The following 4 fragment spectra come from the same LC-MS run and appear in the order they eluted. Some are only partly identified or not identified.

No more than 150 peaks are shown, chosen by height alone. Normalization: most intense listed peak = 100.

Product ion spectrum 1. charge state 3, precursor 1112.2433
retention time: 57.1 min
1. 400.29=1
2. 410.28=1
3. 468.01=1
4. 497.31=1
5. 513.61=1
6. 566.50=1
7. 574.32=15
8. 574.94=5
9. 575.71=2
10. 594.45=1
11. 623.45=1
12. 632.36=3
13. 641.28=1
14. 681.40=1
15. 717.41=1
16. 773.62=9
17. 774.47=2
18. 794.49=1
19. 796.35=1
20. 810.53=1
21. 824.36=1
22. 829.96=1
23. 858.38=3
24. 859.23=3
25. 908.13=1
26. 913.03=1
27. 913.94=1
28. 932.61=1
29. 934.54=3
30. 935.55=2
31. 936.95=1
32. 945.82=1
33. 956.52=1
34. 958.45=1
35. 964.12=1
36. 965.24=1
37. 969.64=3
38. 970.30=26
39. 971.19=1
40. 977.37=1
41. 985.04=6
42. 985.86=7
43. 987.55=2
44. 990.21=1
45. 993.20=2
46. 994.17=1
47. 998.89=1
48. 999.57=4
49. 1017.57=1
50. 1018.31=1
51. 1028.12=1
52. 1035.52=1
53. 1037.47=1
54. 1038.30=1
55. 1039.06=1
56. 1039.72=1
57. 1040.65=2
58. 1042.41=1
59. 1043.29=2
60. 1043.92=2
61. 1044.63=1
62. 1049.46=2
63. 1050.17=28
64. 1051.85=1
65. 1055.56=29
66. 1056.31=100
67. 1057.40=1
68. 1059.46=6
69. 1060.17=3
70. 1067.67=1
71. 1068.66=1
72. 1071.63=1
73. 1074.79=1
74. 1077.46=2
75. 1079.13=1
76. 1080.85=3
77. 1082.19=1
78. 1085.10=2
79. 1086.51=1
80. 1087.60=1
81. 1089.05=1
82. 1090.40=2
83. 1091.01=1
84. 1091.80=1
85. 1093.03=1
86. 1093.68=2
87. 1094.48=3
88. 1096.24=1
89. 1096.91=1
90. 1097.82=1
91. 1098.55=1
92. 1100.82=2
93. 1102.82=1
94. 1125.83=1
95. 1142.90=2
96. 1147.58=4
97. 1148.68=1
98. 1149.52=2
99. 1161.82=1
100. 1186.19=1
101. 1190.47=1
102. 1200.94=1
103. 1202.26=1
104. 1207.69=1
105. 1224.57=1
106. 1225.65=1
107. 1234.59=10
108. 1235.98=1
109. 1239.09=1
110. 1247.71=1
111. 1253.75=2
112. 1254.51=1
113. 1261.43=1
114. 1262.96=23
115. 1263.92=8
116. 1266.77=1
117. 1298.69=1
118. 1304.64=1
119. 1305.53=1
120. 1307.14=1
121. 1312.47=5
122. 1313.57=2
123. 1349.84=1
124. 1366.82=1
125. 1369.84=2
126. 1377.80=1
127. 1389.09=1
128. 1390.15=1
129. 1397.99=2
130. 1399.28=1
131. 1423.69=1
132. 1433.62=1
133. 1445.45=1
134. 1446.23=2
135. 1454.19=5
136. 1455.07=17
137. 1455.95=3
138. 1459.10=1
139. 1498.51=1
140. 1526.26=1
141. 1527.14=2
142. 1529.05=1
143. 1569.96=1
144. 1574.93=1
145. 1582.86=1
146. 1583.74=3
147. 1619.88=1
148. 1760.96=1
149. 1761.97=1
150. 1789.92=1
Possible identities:
* GLP(+15.99)GSP(+15.99)GNVGPSGKEGPVGLP(+15.99)GIDGRP(+15.99)GPIGPAGPR (long shot, 30%)
* another sequence or form (likely, 70%)
Explained peaks: y12^2 574.32 | y16^2 773.62 | y18^2 858.38 | y10 934.54 | y10 M+1 935.55 | y31^3 970.30 | y21^2 985.04 | y22-H2O^2 1040.65 | y34^3 1055.56 | b24^2 1094.48 | y12 1147.58 | y12 M+1 1148.68 | y26^2 1234.59 | y27^2 1262.96 | y28^2 1312.47 | y31^2 1454.19

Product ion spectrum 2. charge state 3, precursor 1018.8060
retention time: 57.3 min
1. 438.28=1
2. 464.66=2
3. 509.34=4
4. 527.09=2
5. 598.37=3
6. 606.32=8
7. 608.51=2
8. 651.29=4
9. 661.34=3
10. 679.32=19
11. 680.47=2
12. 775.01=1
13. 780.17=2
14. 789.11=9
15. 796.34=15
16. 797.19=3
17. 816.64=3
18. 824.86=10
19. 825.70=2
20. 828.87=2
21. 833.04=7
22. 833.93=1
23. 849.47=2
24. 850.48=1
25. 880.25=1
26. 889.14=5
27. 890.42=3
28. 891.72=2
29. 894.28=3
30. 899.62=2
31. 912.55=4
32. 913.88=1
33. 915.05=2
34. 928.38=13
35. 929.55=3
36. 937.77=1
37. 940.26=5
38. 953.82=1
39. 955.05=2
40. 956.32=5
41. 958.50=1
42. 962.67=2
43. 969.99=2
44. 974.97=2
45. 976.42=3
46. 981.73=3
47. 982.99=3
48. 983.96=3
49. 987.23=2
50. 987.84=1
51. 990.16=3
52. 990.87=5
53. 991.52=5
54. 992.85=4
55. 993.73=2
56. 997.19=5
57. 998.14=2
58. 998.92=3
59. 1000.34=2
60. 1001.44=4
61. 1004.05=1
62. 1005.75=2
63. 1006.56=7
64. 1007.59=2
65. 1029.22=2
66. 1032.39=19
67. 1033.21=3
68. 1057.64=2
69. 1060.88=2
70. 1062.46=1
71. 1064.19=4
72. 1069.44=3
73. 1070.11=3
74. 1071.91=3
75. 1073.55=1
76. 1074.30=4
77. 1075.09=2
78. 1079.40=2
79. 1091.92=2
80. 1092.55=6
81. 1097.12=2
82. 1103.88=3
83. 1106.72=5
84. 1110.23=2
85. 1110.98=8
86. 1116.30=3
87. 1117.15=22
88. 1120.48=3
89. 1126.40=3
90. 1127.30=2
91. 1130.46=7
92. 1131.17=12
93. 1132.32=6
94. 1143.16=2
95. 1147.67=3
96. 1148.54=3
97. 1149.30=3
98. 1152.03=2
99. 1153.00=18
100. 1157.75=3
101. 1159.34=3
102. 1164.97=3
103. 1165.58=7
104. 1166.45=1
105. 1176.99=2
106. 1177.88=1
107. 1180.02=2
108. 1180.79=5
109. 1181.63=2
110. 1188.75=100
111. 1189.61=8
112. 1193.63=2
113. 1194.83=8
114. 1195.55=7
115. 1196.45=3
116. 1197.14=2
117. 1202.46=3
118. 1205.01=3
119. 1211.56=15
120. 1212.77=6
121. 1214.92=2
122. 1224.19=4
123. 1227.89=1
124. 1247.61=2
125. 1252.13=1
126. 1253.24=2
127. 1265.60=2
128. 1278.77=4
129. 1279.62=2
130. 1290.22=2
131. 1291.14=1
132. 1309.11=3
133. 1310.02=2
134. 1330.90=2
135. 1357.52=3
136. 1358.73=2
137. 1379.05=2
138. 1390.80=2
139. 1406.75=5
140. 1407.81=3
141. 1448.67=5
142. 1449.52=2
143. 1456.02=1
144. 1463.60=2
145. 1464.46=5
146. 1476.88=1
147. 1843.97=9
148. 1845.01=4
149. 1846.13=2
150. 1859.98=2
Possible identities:
* GLP(+15.99)GPP(+15.99)GAPGP(+15.99)QGFQGPPGEPGEP(+15.99)GGSGPMGPR (long shot, 25%)
* GLP(+15.99)GPP(+15.99)GAP(+15.99)GPQGFQGPPGEPGEPGGSGPM(+15.99)GPR (long shot, 10%)
* another sequence or form (likely, 65%)
The site of the modification is ambiguous.
Explained peaks (best match): y13^2 606.32 | b8-H2O 661.34 | b8 679.32 | b8 M+1 680.47 | y17^2 796.34 | y18^2 824.86 | y10 928.38 | y10 M+1 929.55 | y24-H2O^2 1131.17 | y25^2 1188.75 | y13 1211.56 | y26^2 1224.19 | y28^2 1309.11 | b15 1406.75 | b15 M+1 1407.81 | b16 1463.60 | b20 1843.97 | b20 M+1 1845.01

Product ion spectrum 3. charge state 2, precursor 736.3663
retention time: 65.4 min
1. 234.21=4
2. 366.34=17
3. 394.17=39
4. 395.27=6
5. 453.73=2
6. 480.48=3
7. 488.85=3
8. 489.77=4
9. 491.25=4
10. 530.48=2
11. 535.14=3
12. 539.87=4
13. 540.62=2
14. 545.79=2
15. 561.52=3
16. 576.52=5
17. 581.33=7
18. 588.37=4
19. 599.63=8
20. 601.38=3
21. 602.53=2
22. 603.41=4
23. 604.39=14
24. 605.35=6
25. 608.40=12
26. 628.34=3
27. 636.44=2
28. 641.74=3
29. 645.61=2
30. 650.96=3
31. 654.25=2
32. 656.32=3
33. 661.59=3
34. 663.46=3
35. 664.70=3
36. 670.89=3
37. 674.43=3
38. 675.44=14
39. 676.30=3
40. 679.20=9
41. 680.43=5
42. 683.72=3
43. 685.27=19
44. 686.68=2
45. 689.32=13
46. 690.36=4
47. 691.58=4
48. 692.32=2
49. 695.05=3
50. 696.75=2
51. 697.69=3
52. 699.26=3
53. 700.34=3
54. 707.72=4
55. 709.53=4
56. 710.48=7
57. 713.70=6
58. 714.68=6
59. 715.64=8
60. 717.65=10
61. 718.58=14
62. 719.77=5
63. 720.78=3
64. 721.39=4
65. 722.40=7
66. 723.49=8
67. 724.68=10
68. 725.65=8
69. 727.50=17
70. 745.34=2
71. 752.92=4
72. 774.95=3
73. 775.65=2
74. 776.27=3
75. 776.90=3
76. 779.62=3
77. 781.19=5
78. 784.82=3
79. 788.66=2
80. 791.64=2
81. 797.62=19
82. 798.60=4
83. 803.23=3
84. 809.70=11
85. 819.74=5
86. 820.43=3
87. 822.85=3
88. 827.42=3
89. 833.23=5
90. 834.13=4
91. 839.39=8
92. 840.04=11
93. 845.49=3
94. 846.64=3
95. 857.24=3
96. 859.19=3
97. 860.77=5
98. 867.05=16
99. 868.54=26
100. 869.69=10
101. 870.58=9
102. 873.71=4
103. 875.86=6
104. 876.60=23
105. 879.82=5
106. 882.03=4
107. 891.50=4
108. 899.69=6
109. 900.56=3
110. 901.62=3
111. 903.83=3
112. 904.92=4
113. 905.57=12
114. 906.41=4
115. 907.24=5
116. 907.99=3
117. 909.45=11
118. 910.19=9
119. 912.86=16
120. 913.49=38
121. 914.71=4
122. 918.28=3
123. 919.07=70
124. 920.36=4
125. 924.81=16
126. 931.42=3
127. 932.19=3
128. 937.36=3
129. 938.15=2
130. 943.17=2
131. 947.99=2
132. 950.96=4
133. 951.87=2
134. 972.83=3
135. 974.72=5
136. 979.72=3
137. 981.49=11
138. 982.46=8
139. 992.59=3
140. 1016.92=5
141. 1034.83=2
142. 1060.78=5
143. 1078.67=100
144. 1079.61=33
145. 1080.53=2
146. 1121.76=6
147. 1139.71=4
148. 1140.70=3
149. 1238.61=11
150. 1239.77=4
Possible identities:
* C(+39.99)LHPLASETFVSK (likely, 75%)
* another sequence or form (long shot, 25%)
Explained peaks: y2 234.21 | a3 366.34 | b3 394.17 | b3 M+1 395.27 | b4 491.25 | y5 581.33 | y11-H2O^2 599.63 | b5 604.39 | b5 M+1 605.35 | y11^2 608.40 | b6 675.44 | b6 M+1 676.30 | y6 710.48 | precursor-H2O^2 727.50 | y7 797.62 | y7 M+1 798.60 | y8 868.54 | y8 M+1 869.69 | b8 891.50 | y9 981.49 | y9 M+1 982.46 | b9 992.59 | y10 1078.67 | y10 M+1 1079.61 | b11 1238.61 | b11 M+1 1239.77

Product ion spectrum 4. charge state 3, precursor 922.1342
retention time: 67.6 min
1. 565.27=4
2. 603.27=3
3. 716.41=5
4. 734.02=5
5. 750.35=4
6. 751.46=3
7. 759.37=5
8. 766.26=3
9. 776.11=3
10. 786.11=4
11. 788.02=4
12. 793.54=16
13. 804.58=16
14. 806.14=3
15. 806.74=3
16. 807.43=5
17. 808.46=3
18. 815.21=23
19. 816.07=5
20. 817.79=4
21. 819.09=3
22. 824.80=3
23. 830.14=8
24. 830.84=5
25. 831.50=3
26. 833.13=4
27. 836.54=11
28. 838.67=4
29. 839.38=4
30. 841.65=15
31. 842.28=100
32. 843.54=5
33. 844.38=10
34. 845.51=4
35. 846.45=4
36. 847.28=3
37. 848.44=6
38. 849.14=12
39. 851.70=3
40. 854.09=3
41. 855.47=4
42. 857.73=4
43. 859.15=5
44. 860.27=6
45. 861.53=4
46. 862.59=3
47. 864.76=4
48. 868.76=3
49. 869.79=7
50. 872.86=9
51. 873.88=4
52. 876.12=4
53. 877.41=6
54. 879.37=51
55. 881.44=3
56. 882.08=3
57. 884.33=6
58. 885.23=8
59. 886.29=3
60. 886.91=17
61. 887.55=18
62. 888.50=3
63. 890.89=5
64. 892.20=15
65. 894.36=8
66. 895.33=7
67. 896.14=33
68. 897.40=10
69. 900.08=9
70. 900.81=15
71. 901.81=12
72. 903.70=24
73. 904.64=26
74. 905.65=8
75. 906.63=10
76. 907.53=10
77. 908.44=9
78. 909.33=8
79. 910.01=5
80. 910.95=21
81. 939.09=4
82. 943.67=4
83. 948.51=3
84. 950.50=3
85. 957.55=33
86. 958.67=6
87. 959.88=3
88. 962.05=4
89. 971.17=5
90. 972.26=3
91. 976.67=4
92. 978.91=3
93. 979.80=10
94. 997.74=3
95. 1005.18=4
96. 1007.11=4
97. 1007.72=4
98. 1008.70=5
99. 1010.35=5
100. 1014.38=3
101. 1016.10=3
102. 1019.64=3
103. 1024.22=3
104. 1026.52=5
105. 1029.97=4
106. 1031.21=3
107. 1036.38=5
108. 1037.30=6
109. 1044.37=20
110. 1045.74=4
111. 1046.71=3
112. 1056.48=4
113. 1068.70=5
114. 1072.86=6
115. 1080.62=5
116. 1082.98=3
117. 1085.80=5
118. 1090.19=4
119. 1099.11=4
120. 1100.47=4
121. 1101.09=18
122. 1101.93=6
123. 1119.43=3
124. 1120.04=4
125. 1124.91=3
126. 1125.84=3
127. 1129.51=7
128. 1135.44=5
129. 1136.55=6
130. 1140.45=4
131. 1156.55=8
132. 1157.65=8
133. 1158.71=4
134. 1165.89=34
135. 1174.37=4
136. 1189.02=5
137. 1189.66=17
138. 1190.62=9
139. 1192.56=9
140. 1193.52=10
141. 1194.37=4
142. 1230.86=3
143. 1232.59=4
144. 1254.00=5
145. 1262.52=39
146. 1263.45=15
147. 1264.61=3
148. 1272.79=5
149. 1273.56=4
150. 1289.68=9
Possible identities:
* IQHE(+57.02)LEEAEERADIAESQVNKLR (long shot, 20%)
* IQHELE(+57.02)EAEERADIAESQVNKLR (long shot, 15%)
* IQH(+57.02)ELEEAEERADIAESQVNKLR (long shot, 10%)
* IQHELEEAE(+57.02)ERADIAESQVNKLR (long shot, 5%)
* another sequence or form (toss-up, 50%)
The site of the modification is ambiguous.
Explained peaks (best match): b4 565.27 | b13^2 804.58 | b6 807.43 | b6 M+1 808.46 | y14^2 815.21 | y7 844.38 | y7 M+1 845.51 | y15^2 879.37 | b15-H2O^2 887.55 | b15^2 896.14 | y17^2 979.80 | y18^2 or y9 1044.37 | b9 1136.55 | y20^2 1193.52 | y21^2 1262.52 | y11 1272.79

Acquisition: Organism of origin: Mus musculus. Proteomic study of mouse soleus muscle under altered gravity (spaceflight, hypergravity and hindlimb unloading) to find gravity-responsive proteins linked to muscle and bone loss. Muscles from male C57BL/6J mice were analysed against matched controls, and soluble and insoluble protein fractions appear to have been measured separately. Soleus muscle proteins, apparently split into soluble and insoluble fractions, tryptic digestion, LC-MS/MS data-dependent acquisition on LTQ Orbitrap Elite; Mascot search against UniProt, 1% FDR; label-free quantification in Progenesis. The sample: strain: C57BL/6J; material: soleus muscle; treatment: hindlimb unloading. The proteins were cleaved with trypsin. Spectrometer: LTQ Orbitrap Elite. The fragment scans are low resolution (about ±0.5 m/z).